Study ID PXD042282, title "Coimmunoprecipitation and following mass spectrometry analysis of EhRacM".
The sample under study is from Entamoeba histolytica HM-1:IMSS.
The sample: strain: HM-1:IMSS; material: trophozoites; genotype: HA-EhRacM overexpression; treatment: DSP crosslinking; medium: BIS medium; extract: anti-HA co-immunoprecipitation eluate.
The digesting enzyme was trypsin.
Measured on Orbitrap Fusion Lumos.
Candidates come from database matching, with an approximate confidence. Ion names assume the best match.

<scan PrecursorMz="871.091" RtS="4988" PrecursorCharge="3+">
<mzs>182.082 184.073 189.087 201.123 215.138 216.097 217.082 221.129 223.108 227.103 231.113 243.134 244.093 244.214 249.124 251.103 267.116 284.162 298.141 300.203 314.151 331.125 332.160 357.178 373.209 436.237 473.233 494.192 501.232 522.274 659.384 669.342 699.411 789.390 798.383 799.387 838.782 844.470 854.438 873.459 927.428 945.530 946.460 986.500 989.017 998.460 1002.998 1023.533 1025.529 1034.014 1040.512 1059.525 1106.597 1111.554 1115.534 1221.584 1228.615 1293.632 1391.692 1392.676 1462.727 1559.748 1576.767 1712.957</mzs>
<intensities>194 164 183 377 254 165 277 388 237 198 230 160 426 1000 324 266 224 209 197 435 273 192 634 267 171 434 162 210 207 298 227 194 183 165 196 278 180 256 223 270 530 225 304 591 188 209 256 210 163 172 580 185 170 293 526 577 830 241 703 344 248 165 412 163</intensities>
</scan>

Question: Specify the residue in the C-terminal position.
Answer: Arginine [R].

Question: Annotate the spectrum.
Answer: y_10 at 1228.615, y_11 at 1391.692, y_8 at 986.500, y_9 at 1115.534, y_7++ at 436.237, y_13 at 1576.767, y_16++ at 946.460, internal NEL at 357.178, b_2 at 251.103, y_17++ at 1002.998, y_12 at 1462.727, a_2 at 223.108, y_5 at 659.384, y_7-NH3 at 854.438, b_4 at 494.192, internal SNE at 331.125, y_18++ at 1059.525, y_13-NH3 at 1559.748

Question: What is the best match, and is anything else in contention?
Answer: YSNELLDTVNAYLEDPDNEKLR [firm]

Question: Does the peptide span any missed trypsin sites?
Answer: 1, after K20.

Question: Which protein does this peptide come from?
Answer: Uncharacterized protein (EHI_083620, C4M946), residues 211 to 232.

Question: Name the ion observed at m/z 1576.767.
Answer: The ion y_13 gives the peak at m/z 1576.767; it corresponds to the last 13 residues (NAYLEDPDNEKLR), charge 1+.